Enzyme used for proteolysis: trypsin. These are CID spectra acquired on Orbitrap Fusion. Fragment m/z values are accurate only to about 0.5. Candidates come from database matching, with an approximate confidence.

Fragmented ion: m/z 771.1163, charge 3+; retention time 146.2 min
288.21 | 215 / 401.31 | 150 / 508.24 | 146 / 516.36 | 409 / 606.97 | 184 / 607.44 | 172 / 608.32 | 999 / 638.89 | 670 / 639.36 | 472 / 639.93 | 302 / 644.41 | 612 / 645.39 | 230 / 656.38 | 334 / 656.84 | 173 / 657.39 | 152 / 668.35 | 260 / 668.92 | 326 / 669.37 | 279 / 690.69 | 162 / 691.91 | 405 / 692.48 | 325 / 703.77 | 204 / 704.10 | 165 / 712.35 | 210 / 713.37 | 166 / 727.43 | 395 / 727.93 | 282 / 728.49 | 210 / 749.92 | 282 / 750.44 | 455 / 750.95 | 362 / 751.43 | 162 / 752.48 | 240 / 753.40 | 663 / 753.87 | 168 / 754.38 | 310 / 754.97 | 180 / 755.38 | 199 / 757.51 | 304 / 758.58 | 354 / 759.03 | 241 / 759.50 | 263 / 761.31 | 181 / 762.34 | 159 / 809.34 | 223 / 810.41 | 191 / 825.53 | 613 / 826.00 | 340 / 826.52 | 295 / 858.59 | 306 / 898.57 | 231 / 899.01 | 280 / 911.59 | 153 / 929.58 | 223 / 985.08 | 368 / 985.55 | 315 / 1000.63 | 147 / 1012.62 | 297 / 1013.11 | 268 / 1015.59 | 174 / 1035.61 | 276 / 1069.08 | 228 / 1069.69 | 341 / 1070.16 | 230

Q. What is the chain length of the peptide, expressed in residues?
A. It has 17 residues.

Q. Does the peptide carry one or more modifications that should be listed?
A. Yes, modified as follows: an iTRAQ 8-plex tag on K2.

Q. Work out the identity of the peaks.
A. 288.21 is y2, 401.31 is y3, 516.36 is y4, 644.41 is y5, 757.51 is y6, 858.59 is y7, 929.58 is y8, 1000.63 is y9, 754.97 is y13++, 606.97 is b7++, 656.38 is b8++, 691.91 is b9++, 727.43 is b10++, 899.01 is b13++, 1012.62 is b15++, 1069.08 is b16++, 645.39 is y5 M+1

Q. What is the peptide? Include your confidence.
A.
- LK[iTRAQ8plex]QEYFVVAATLQDIIR - 0.99